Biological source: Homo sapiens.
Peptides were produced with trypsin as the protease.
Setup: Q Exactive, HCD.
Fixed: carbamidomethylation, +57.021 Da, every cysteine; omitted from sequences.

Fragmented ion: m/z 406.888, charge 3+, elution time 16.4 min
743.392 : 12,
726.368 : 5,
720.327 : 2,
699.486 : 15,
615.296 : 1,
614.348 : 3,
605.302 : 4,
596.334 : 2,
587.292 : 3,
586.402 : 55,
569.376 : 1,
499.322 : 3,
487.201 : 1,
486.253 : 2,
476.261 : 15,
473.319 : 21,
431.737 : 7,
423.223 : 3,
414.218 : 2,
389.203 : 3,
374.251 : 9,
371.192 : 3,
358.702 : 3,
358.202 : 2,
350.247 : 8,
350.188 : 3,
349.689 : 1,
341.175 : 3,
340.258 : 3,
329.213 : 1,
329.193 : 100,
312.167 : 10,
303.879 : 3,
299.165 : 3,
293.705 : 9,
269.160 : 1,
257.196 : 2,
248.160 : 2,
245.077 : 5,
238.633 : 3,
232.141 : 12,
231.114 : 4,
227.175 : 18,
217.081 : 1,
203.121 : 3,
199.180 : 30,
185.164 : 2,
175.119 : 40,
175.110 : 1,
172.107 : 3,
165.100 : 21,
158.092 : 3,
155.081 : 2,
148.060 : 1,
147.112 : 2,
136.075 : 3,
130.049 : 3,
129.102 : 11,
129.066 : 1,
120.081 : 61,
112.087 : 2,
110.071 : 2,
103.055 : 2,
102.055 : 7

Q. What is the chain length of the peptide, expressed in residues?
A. It has 10 residues.

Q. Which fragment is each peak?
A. imm(E) at 102.055, imm(R-NH3) at 112.087, imm(F) at 120.081, b2^2 at 129.102, internal PG at 155.081, y1-NH3 at 158.092, y3^2 at 165.100, y1 at 175.119, internal ED-CO at 217.081, y2 at 232.141, y4^2 at 238.633, internal ED at 245.077, b2 at 257.196, b5-NH3^2 at 299.165, y3-NH3 at 312.167, y3 at 329.193, y4 at 476.261, internal KLED at 486.253, internal LEDE at 487.201, b4 at 499.322, y5-H2O at 587.292, b5-H2O at 596.334, y5 at 605.302, b5 at 614.348, y6 at 720.327, b6-NH3 at 726.368, b6 at 743.392

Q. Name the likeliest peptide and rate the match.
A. {"KKLEDEFPGR": "99%"}
Likely also present: ILLVAKR [z=2] - b2 at 227.175, b3 at 340.258, y3 at 374.251, y4 at 473.319, y5 at 586.402, y6 at 699.486